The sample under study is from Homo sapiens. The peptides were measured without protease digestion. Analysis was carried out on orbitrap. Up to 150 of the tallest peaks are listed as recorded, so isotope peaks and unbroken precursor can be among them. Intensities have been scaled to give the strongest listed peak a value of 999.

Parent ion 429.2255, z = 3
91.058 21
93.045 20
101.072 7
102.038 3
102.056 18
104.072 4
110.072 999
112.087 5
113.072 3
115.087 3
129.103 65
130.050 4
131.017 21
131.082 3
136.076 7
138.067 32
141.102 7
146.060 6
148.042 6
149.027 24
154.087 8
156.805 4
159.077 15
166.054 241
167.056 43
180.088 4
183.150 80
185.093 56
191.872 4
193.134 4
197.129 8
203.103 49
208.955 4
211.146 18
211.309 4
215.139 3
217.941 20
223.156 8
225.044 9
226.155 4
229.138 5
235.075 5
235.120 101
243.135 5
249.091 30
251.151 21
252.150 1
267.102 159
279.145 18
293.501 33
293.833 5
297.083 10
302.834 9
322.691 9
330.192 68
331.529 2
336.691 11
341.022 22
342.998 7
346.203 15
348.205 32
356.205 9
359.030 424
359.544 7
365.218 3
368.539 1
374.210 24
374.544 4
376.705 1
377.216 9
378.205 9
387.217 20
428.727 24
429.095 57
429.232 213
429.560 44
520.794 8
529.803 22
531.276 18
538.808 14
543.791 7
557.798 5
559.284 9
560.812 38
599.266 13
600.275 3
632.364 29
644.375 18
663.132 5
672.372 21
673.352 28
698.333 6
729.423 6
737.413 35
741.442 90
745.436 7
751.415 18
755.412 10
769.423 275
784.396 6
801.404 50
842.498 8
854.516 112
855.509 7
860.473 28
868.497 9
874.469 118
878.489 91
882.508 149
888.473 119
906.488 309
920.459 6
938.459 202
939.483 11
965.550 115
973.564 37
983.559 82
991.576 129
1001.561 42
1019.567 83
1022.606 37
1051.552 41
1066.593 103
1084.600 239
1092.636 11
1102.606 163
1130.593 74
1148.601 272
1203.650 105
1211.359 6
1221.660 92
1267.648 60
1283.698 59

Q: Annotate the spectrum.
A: 166.054 y1 +M[+15.9949], 267.102 y2 +T, 673.352 y5 +RHI, 801.404 y6 +Q, 938.459 y7 +H, 1051.552 y8 +I, 1148.601 y9 +P, 235.120 b2 +HP, 348.205 b3 +I, 243.135 b4(2+) +H, 769.423 b6 +QR, 906.488 b7 +H, 1019.567 b8 +I, 560.812 b9(2+) +T, 102.056 y1-64, 148.042 y1-18, 203.103 y2-64, 249.091 y2-18, 737.413 y6-64, 874.469 y7-64, 920.459 y7-18, 1084.600 y9-64, 1130.593 y9-18, 330.192 b3-18, 751.415 b6-18, 376.705 b6-17(2+), 888.473 b7-18, 1001.561 b8-18, 1102.606 b9-18, 878.489 a7, 991.576 a8, 183.150 PI-28 internal, 197.129 IT-18 internal, 211.146 PI internal, 215.139 IT internal, 223.156 IH-28 internal, 251.151 IH internal, 559.284 HQRH internal, 632.364 PIHQR internal, 101.072 imm(Q), 110.072 imm(H), 112.087 imm(R-17), 167.056 y1 13C

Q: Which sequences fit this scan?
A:
#1 HPIHQRHITM[+15.9949] (confident)

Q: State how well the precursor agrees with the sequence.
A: theoretical_mz=429.2243; error=+2.9 ppm.